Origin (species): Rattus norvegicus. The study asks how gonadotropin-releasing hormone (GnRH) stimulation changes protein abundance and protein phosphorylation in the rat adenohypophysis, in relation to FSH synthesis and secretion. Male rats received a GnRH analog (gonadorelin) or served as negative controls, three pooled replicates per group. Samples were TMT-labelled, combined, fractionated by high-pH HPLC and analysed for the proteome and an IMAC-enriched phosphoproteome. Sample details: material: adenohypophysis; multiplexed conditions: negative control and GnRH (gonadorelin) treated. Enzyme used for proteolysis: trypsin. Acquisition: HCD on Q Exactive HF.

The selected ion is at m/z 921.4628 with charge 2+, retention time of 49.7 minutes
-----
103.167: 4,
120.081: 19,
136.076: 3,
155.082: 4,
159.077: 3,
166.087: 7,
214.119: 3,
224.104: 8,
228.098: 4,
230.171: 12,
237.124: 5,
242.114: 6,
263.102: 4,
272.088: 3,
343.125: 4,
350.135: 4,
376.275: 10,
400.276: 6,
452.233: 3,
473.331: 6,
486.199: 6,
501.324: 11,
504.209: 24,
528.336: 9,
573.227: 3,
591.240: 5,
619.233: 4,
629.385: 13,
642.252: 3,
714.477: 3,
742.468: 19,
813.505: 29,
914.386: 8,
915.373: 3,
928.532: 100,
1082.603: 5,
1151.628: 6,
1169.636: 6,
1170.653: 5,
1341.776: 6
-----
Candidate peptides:
#1 (tmt)-GIQTLADPGSFDSSAF [99%]
Modified residues: a TMT 6/10/11-plex tag on the N-terminus
Chemical formula: C79[13C]4H125N18[15N]O28
Precursor error: +3.5 ppm
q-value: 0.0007
Taxon: Rattus norvegicus
Precursor neutral mass: 1840.911 Da
Cleavage: one end was not made by the enzyme
Stretches of unproven order: G1-I2, P8-G9, F11-S14
Peak assignments:
166.087	y1
237.124	y2
914.386	y9
400.276	b2
528.336	b3
629.385	b4
742.468	b5
813.505	b6
928.532	b7
1082.603	b9
1169.636	b10
1151.628	b10-H2O
714.477	a5
155.082	internal-PG
159.077	internal-SA
224.104	internal-PGS-H2O
242.114	internal-PGS
263.102	internal-FD
350.135	internal-SFD
504.209	internal-PGSFD
591.240	internal-PGSFDS
120.081	F immonium
230.171	whole tag